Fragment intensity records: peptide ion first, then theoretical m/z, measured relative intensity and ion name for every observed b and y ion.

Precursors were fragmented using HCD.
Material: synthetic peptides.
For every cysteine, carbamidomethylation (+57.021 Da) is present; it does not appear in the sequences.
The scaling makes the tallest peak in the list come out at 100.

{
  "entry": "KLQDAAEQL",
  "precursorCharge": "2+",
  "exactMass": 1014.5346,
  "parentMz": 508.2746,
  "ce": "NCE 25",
  "ms2": [[132.102, 47, "y1"], [242.186, 7, "b2"], [260.160, 37, "y2"], [278.658, 4, "b5(2+)"], [314.177, 11, "b6(2+)"], [370.245, 26, "b3"], [378.698, 44, "b7(2+)"], [389.203, 7, "y3"], [442.727, 17, "b8(2+)"], [460.240, 4, "y4"], [485.272, 13, "b4"], [531.277, 1, "y5"], [556.309, 34, "b5"], [627.346, 92, "b6"], [646.304, 2, "y6"], [756.389, 100, "b7"], [884.447, 53, "b8"]]
}

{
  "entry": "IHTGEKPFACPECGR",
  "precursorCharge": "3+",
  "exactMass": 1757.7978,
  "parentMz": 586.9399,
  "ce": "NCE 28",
  "ms2": [[175.119, 1, "y1"], [251.150, 56, "b2"], [309.637, 9, "y5(2+)"], [352.198, 6, "b3"], [389.652, 5, "y6(2+)"], [392.171, 5, "y3"], [491.261, 2, "b9(2+)"], [521.214, 11, "y4"], [538.262, 2, "b5"], [547.231, 11, "y9(2+)"], [571.277, 6, "b10(2+)"], [611.279, 11, "y10(2+)"], [618.266, 44, "y5"], [666.357, 1, "b6"], [675.800, 1, "y11(2+)"], [704.311, 19, "y12(2+)"], [754.835, 100, "y13(2+)"], [778.297, 17, "y6"], [823.364, 5, "y14(2+)"], [849.334, 14, "y7"], [981.515, 1, "b9"], [996.403, 5, "y8"], [1093.455, 35, "y9"]]
}

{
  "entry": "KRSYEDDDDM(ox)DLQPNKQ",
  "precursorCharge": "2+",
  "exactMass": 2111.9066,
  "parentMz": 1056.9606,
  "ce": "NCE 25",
  "ms2": [[275.171, 14, "y2"], [486.267, 100, "y4"], [614.326, 8, "y5"], [664.341, 8, "b5"], [727.410, 33, "y6"], [779.368, 27, "b6"], [814.331, 6, "b13(2+)"], [894.395, 27, "b7"], [919.879, 8, "b15(2+)"], [983.926, 78, "b16(2+)"], [989.472, 25, "y8"], [992.913, 18, "y16(2+)"], [1009.422, 25, "b8"], [1104.499, 24, "y9"], [1124.449, 31, "b9"], [1219.526, 14, "y10"], [1334.553, 10, "y11"], [1386.511, 12, "b11"], [1627.654, 8, "b13"]]
}

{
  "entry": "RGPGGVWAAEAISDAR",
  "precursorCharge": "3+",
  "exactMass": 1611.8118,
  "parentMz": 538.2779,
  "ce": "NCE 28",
  "ms2": [[175.119, 5, "y1"], [246.156, 54, "y2"], [281.153, 5, "y5(2+)"], [316.672, 1, "y6(2+)"], [355.690, 31, "b7(2+)"], [361.183, 22, "y3"], [381.193, 2, "y7(2+)"], [391.209, 72, "b8(2+)"], [416.712, 2, "y8(2+)"], [425.226, 7, "b5"], [426.727, 49, "b9(2+)"], [448.215, 83, "y4"], [491.249, 52, "b10(2+)"], [524.294, 63, "b6"], [526.767, 22, "b11(2+)"], [545.270, 1, "y10(2+)"], [561.299, 92, "y5"], [583.309, 1, "b12(2+)"], [626.825, 2, "b13(2+)"], [632.336, 100, "y6"], [710.373, 64, "b7"], [761.379, 77, "y7"], [781.410, 81, "b8"], [832.416, 59, "y8"], [852.448, 42, "b9"], [903.453, 21, "y9"], [981.490, 26, "b10"], [1052.527, 32, "b11"], [1089.532, 1, "y10"]]
}

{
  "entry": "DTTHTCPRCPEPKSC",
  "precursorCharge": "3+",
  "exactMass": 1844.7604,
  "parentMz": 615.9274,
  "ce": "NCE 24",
  "ms2": [[179.048, 46, "y1"], [217.082, 12, "b2"], [266.081, 64, "y2"], [455.188, 22, "b4"], [485.214, 6, "b8(2+)"], [491.228, 41, "y4"], [556.236, 18, "b5"], [565.229, 15, "b9(2+)"], [565.758, 36, "y9(2+)"], [645.773, 32, "y10(2+)"], [678.277, 87, "b11(2+)"], [696.297, 100, "y11(2+)"], [717.324, 10, "y6"], [726.803, 6, "b12(2+)"], [764.826, 48, "y12(2+)"], [790.851, 83, "b13(2+)"], [815.350, 30, "y13(2+)"], [834.367, 28, "b14(2+)"]]
}

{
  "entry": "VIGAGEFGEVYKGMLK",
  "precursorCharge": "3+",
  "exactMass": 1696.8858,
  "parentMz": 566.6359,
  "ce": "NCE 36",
  "ms2": [[147.113, 51, "y1"], [213.160, 44, "b2"], [260.197, 29, "y2"], [270.181, 23, "b3"], [391.237, 11, "y3"], [419.746, 5, "y7(2+)"], [448.259, 55, "y4"], [512.778, 15, "y9(2+)"], [576.354, 40, "y5"], [586.313, 49, "y10(2+)"], [679.345, 20, "y12(2+)"], [714.863, 11, "y13(2+)"], [739.417, 61, "y6"], [743.374, 27, "y14(2+)"], [838.486, 50, "y7"], [967.528, 21, "y8"], [1024.550, 100, "y9"], [1171.618, 55, "y10"]]
}